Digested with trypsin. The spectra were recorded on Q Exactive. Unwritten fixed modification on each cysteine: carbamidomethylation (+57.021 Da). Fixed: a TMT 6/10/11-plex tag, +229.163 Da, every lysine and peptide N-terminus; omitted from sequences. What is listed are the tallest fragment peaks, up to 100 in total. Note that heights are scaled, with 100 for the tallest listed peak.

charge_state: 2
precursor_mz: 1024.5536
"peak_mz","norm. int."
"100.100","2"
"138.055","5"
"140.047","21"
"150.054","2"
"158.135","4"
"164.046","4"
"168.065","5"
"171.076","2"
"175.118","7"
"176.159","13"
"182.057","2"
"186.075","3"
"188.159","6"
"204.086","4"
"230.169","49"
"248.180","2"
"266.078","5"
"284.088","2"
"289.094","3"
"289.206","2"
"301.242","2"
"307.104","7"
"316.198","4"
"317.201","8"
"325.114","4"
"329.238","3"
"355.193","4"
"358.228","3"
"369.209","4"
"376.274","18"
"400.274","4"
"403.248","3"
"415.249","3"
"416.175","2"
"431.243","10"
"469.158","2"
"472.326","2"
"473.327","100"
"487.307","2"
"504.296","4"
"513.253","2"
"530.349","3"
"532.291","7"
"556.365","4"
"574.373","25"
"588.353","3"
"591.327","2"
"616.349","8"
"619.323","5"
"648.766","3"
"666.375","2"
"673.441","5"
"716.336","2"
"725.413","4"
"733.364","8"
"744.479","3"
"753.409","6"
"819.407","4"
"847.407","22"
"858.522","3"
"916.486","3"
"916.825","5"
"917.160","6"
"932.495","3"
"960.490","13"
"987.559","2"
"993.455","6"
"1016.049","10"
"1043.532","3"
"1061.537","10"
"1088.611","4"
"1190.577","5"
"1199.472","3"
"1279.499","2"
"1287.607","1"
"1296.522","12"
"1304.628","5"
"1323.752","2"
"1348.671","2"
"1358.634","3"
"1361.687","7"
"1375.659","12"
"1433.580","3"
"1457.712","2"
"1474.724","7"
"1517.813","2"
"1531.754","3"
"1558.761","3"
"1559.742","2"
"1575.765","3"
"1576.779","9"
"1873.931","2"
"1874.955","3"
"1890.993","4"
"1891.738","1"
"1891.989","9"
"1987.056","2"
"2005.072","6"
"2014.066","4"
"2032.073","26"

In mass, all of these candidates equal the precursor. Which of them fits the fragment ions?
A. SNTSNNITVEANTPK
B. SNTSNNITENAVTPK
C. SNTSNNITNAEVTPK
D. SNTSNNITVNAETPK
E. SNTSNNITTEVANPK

Final answer: B, SNTSNNITENAVTPK.

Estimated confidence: 99%
Annotated peaks:
whole tag	230.169
a1	289.206
b1	317.201
int. AVTP	369.209
y1	376.274
a2	403.248
int. TENA	416.175
b2	431.243
y2	473.327
a3	504.296
b3	532.291
y3-H2O	556.365
y3	574.373
a4	591.327
b4	619.323
y4	673.441
b5-NH3	716.336
b5	733.364
y5	744.479
a6	819.407
b6	847.407
y6	858.522
a7	932.495
b7	960.490
y7	987.559
b8-H2O	1043.532
b8	1061.537
y8	1088.611
b9	1190.577
b10-NH3	1287.607
b10	1304.628
b11-NH3	1358.634
b11	1375.659
b12-NH3	1457.712
b12	1474.724
b13-NH3	1558.761
b13	1575.765